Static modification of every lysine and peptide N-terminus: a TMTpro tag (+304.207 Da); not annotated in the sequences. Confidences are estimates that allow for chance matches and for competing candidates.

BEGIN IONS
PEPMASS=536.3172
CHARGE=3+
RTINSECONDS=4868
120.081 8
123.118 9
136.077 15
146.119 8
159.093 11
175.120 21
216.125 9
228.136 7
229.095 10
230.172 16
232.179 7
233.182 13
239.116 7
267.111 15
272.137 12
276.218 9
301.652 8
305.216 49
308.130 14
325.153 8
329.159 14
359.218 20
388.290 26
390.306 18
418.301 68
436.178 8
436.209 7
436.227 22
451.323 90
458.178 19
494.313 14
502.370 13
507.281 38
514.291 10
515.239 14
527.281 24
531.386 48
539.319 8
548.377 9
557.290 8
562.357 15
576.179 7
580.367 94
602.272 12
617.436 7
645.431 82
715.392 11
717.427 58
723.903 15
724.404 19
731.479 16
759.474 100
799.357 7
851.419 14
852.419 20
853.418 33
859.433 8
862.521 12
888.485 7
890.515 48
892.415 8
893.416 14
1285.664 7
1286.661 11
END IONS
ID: LLNNMHEK
ID confidence: 99%
Competing matches: none
Mods: only the fixed ones; Calculated mass: 1605.9158 Da; Precursor mass error: +8.7 ppm; Matched intensity: 57%; Bond coverage: 7 of 7; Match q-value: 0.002; From protein: Histone-lysine N-methyltransferase, H3 lysine-36 specific (Nsd1, O88491); Location: 734-741; Taxon: Mus musculus
Identified fragments: y1 451.323; y2 580.367; y3 717.427; y3(2+) 359.218; b1 418.301; b2 531.386; b3 645.431; b4 759.474; b5 890.515; b6(2+) 514.291; y2-18 562.357; a1 390.306; a3 617.436; a4 731.479; a5 862.521; internal LN 228.136; internal NN 229.095; internal HE-28 239.116; internal HE 267.111; tag ion 305.216

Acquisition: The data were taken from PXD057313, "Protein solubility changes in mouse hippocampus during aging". Sampled organism(s): Mus musculus. The sample was digested using trypsin. MS/MS on Orbitrap Exploris 480, fragmentation by HCD.